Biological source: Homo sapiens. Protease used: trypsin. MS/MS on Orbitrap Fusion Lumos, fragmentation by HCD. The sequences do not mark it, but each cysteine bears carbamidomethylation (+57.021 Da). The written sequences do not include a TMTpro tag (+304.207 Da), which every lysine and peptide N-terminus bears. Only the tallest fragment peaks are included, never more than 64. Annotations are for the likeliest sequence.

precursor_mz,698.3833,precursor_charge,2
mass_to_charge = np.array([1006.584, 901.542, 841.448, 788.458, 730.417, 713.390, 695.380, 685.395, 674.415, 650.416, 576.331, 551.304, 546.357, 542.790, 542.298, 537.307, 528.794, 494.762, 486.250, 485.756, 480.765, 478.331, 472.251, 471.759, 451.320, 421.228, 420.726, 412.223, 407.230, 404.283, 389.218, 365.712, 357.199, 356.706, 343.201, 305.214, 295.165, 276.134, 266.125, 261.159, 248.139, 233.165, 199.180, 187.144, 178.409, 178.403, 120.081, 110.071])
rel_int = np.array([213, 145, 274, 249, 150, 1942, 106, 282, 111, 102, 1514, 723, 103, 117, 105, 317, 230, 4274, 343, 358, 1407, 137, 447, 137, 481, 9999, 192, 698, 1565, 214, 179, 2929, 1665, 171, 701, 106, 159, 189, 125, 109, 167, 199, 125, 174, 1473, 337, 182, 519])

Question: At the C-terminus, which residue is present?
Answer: Y (tyrosine).

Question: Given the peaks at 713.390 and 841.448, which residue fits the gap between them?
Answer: Gap 128.058: glutamine (Q), residue mass 128.059.

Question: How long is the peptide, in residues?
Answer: Residues: 9.

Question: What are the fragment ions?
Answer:
* 110.071 = immonium H
* 120.081 = immonium F
* 233.165 = internal FL-CO
* 248.139 = internal QF-CO
* 261.159 = internal FL
* 266.125 = internal HQ
* 276.134 = internal QF
* 295.165 = y2
* 305.214 = whole tag
* 357.199 = b4^2
* 389.218 = internal QFL
* 404.283 = b1
* 412.223 = b5-H2O^2
* 421.228 = b5^2
* 485.756 = b6-H2O^2
* 486.250 = b6-NH3^2
* 494.762 = b6^2
* 537.307 = y4-H2O
* 542.298 = b7-H2O^2
* 542.790 = b7-NH3^2
* 551.304 = b7^2
* 576.331 = b3
* 685.395 = a4
* 695.380 = b4-H2O
* 713.390 = b4
* 841.448 = b5

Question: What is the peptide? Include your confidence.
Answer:
* VGDHQFLLY (firm)

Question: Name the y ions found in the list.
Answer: y2.